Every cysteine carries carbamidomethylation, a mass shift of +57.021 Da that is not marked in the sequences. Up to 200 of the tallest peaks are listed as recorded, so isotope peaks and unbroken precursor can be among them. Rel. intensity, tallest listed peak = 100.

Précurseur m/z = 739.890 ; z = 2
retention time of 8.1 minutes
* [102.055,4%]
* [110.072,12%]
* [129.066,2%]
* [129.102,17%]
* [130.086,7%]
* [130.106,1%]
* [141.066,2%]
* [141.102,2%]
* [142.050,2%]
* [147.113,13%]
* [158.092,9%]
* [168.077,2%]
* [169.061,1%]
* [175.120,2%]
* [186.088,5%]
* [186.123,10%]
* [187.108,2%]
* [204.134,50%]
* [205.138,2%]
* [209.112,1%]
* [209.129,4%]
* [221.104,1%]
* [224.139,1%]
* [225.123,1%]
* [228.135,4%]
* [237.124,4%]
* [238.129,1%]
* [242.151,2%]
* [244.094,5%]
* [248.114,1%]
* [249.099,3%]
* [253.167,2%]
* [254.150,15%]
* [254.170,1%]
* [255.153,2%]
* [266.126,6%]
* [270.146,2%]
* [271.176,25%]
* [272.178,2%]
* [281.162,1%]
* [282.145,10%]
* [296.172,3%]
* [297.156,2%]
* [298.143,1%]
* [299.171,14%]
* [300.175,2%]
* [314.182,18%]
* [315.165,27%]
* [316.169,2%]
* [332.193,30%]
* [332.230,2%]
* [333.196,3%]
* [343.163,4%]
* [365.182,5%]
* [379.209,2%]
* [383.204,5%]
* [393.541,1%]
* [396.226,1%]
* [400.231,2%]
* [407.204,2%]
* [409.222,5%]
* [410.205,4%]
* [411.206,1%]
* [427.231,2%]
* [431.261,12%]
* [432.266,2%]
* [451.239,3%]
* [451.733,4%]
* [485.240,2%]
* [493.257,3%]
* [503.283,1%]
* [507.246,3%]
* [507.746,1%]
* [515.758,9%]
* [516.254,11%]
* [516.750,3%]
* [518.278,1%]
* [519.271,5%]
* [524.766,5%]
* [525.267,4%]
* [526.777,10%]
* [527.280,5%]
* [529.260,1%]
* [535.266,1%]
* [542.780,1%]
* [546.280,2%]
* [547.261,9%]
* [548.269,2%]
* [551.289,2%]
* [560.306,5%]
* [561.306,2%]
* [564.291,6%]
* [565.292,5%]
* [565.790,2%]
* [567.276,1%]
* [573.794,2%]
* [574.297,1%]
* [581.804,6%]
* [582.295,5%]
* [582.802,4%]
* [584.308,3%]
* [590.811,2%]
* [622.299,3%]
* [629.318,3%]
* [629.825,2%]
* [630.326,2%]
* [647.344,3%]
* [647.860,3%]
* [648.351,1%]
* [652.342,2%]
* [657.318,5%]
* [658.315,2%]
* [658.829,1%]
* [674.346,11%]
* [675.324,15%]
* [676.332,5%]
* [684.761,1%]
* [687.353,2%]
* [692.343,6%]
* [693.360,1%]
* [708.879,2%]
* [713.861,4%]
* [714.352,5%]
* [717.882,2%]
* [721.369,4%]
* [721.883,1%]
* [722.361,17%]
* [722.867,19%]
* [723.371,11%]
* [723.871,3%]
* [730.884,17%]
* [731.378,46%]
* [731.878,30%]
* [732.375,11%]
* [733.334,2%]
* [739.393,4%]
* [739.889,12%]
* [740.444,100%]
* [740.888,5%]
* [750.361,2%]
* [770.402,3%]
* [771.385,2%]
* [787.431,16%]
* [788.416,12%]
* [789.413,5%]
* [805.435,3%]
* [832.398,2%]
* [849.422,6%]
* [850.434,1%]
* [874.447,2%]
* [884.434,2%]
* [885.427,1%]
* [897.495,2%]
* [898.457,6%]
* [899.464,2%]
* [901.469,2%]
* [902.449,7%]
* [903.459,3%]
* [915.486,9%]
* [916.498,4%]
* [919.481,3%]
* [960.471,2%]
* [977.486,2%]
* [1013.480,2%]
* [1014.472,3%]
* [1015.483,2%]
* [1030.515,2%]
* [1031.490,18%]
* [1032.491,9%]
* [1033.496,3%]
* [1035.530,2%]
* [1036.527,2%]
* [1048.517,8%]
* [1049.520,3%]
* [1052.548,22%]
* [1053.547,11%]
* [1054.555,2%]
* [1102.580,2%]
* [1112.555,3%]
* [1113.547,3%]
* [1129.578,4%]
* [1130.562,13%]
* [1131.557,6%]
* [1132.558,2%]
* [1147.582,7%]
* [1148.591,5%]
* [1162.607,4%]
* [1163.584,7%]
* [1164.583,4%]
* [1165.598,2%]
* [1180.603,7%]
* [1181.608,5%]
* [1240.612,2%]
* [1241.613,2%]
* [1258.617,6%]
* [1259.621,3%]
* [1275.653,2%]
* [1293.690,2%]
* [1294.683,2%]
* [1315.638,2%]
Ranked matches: no peptide assigned

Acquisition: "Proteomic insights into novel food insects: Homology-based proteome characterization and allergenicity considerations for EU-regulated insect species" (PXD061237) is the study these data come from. Sample conditions: material: dried whole insect powder. Enzyme used for proteolysis: trypsin. These spectra were measured on Q Exactive HF.